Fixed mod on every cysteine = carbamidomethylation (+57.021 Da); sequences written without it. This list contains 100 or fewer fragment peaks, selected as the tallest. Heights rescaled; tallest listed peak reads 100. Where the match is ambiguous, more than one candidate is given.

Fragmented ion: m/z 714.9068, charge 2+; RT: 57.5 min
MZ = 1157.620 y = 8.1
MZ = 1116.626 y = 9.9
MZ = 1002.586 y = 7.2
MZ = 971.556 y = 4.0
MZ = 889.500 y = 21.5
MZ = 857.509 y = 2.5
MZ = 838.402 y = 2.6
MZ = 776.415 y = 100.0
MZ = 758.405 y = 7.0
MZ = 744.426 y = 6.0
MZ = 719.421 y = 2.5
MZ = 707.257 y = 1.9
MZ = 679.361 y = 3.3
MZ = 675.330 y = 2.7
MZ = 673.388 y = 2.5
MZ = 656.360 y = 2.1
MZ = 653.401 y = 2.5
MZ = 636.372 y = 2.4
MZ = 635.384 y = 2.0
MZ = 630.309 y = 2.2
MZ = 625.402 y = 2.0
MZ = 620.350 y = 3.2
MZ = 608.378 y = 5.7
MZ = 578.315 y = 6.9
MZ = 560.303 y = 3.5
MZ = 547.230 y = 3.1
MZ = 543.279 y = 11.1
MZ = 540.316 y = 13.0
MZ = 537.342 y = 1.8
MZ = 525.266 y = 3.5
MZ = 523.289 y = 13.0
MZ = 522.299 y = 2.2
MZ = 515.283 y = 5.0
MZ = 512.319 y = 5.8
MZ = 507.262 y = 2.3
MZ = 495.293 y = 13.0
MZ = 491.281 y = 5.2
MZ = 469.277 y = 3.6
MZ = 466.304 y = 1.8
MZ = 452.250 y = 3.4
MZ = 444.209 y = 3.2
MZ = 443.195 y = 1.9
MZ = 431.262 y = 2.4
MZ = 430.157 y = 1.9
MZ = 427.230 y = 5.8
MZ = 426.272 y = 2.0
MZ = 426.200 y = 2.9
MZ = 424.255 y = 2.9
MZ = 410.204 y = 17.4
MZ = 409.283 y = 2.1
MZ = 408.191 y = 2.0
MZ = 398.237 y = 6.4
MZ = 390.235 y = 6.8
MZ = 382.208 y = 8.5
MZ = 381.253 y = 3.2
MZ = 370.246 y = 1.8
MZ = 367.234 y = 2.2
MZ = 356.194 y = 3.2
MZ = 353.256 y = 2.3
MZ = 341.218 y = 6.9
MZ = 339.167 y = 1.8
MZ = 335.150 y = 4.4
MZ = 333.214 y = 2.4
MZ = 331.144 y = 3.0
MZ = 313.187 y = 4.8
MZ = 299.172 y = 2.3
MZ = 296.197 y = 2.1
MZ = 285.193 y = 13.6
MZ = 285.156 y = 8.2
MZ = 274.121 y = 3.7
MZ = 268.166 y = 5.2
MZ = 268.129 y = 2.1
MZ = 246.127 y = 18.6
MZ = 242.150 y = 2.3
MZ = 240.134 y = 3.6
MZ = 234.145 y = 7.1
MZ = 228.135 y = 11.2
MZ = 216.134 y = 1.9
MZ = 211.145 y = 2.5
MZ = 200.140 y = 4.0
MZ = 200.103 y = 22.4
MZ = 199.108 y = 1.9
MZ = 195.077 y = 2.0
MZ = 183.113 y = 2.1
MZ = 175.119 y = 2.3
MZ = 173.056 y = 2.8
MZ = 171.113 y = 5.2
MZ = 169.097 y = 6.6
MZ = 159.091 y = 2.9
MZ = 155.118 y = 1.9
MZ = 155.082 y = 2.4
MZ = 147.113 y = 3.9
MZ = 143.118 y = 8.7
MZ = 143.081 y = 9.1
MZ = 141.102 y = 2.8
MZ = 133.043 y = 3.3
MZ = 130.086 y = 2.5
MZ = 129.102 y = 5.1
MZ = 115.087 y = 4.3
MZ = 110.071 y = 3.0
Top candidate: AAGLNLIPTSTGVSK - possible or AAGINLIPTSTGVSK - possible
I/L variants: identical fragment masses.
What each peak is under the best match:
mz,ion
115.09,a2
129.10,y1-18
130.09,y1-17
143.08,b2
143.12,internal-GL-28
147.11,y1
171.11,internal-GL
199.11,internal-PT
200.10,b3
200.14,internal-LN-28
211.15,internal-IP
216.13,y2-18
228.14,internal-LN
234.15,y2
242.15,internal-AGL
285.16,internal-GLN
285.19,a4
313.19,b4
333.21,y3
341.22,internal-LNL
356.19,internal-AGLN
390.24,y4
398.24,internal-GLNL
410.20,b5-17
427.23,b5
444.21,internal-PTSTG
491.28,y5
512.32,a6
522.30,b6-18
523.29,b6-17
540.32,b6
543.28,internal-PTSTGV
560.30,y6-18
578.32,y6
625.40,a7
635.38,b7-18
636.37,b7-17
653.40,b7
679.36,y7
758.41,y8-18
776.42,y8
889.50,y9
1002.59,y10
1116.63,y11
Likely co-fragmented peptide: CLGENLALENGLK (2+, m/z 715.87): b2 274.12, b3 331.14, y4 431.26, y6 673.39, y7 744.43, y8 857.51, y9 971.56, y11 1157.62

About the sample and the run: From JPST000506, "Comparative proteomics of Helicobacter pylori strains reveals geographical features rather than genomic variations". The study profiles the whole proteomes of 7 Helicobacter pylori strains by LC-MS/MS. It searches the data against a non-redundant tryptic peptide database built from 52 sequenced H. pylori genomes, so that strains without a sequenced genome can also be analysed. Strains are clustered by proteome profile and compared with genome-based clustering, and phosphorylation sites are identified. Recorded for this sample: organism: Helicobacter pylori. Cleaved with trypsin.